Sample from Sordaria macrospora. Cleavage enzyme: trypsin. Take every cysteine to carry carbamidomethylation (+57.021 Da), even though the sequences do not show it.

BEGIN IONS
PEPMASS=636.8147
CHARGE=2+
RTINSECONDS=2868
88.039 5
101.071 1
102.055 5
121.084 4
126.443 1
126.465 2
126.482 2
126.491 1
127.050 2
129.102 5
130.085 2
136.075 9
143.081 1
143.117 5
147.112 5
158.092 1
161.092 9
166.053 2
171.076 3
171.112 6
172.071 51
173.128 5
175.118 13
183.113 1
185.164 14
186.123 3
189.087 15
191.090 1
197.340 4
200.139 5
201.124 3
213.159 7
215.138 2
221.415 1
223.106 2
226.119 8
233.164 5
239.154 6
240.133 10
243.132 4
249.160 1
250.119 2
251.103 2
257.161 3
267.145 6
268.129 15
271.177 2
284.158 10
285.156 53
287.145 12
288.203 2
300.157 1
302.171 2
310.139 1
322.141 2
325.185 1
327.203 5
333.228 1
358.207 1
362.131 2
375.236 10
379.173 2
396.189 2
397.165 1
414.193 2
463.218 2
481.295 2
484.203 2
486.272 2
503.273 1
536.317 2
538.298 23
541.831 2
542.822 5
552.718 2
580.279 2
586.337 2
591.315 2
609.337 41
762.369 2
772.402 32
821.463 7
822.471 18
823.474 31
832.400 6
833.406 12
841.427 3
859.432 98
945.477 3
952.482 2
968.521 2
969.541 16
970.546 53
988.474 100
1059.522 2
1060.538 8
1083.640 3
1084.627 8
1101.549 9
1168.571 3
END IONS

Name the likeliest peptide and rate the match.
1. NGLESYAYSLR - confident, 99%

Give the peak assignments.
E immonium at 102.055 | Y immonium at 136.075 | internal GL-CO at 143.117 | y1-NH3 at 158.092 | internal GL at 171.112 | b2 at 172.071 | internal SL-CO at 173.128 | y1 at 175.118 | internal SL-H2O at 183.113 | internal SL at 201.124 | internal LE-CO at 215.138 | internal SY-CO at 223.106 | internal LE at 243.132 | internal SY at 251.103 | a3 at 257.161 | b3-H2O at 267.145 | b3-NH3 at 268.129 | y2-NH3 at 271.177 | b3 at 285.156 | y2 at 288.203 | internal GLE at 300.157 | internal SYA at 322.141 | y3-NH3 at 358.207 | y3 at 375.236 | b4-H2O at 396.189 | b4 at 414.193 | b5-NH3 at 484.203 | y4 at 538.298 | y5 at 609.337 | y6 at 772.402 | y7-H2O at 841.427 | y7 at 859.432 | y8 at 988.474 | y9 at 1101.549

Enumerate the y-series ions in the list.
y1, y2, y3, y4, y5, y6, y7, y8 and y9.

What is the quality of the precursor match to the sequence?
Using the theoretical m/z of 636.8146, one obtains an error of +0.2 ppm.

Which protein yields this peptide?
Heat shock protein 70 (SMACR_08900, A0A8S8ZGZ7), residues 539 to 549.